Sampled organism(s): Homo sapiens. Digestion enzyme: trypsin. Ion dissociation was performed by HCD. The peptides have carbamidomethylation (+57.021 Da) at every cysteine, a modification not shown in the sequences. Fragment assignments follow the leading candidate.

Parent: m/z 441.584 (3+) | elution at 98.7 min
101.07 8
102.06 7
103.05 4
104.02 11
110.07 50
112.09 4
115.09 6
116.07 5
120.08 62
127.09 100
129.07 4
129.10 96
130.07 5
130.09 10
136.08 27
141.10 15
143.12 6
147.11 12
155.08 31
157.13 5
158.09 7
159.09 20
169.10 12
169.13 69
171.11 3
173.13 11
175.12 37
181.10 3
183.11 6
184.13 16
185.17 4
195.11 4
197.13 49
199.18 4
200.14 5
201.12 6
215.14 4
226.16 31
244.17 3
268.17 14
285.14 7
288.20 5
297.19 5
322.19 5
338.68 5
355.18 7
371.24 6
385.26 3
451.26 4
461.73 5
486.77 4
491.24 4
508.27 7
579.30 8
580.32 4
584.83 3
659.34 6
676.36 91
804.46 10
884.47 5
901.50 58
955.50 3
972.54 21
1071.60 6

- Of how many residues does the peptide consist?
  12 residues in total.

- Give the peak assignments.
  * 112.09 = Imm-R-NH3
* 120.08 = Imm-F
* 127.09 = a2+
* 141.10 = int AP-CO
* 143.12 = int VA-CO
* 155.08 = b2+
* 158.09 = y1-NH3+
* 159.09 = Imm-W
* 169.10 = int AP
* 169.13 = int PV-CO
* 171.11 = int VA
* 175.12 = y1+
* 195.11 = int PP
* 197.13 = int PV
* 226.16 = int PK
* 268.17 = int PVA
* 297.19 = int APK
* 322.19 = y2+
* 338.68 = y5++
* 355.18 = int PAW
* 451.26 = y7++
* 486.77 = y8++
* 491.24 = y3-NH3+
* 508.27 = y3+
* 579.30 = y4+
* 584.83 = y10++
* 659.34 = y5-NH3+
* 676.36 = y5+
* 804.46 = y6+
* 884.47 = y7-NH3+
* 901.50 = y7+
* 955.50 = y8-NH3+
* 972.54 = y8+
* 1071.60 = y9+

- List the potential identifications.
  GPPVAPKPAWFR [firm, 99%]

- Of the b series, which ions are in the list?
  b2.

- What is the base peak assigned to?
  The peak at m/z 127.09 is assigned to a2+, which represents the first 2 residues (GP), charge 1+, minus CO.

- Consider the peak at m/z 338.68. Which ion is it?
  That's y5++ at m/z 338.68, in other words the last 5 residues (PAWFR), charge 2+.

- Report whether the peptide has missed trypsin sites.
  No, none.